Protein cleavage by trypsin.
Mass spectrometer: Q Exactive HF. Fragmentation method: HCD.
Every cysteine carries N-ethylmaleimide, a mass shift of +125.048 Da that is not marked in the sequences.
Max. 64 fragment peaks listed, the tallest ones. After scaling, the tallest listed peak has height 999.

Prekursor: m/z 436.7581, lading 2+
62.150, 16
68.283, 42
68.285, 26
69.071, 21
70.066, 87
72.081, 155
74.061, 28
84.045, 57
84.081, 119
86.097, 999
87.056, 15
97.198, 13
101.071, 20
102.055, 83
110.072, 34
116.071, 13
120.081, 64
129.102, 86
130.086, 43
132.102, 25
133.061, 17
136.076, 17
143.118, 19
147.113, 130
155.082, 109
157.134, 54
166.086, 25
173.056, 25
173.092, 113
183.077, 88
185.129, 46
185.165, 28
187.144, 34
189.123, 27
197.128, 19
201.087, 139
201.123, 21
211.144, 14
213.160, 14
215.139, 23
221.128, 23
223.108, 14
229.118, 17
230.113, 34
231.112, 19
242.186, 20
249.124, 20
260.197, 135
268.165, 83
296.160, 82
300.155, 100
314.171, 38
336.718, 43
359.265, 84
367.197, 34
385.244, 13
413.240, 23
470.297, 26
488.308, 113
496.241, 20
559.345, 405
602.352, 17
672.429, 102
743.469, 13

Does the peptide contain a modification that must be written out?
No reportable modification.

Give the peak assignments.
147.11 [y1 +K], 260.20 [y2 +L], 359.27 [y3 +V], 488.31 [y4 +E], 559.35 [y5 +A], 672.43 [y6 +I], 336.72 [y6^2+], 743.47 [y7 +A], 201.09 [b2 +EA], 314.17 [b3 +I], 129.10 [y1-18], 130.09 [y1-17], 242.19 [y2-18], 470.30 [y4-18], 183.08 [b2-18], 296.16 [b3-18], 367.20 [b4-18], 496.24 [b5-18], 102.06 [a1], 173.09 [a2], 157.13 [internal-AI-28], 185.13 [internal-AI], 185.17 [internal-VL-28], 201.12 [internal-EV-28], 213.16 [internal-VL], 229.12 [internal-EV], 300.16 [internal-AEV], 413.24 [internal-IAEV], 72.08 [imm(V)], 84.05 [imm(E-18)], 84.08 [imm(K-17)], 86.10 [imm(L/I)]

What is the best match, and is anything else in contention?
EAIAEVLK
Estimated confidence: secure
Other possibilities: -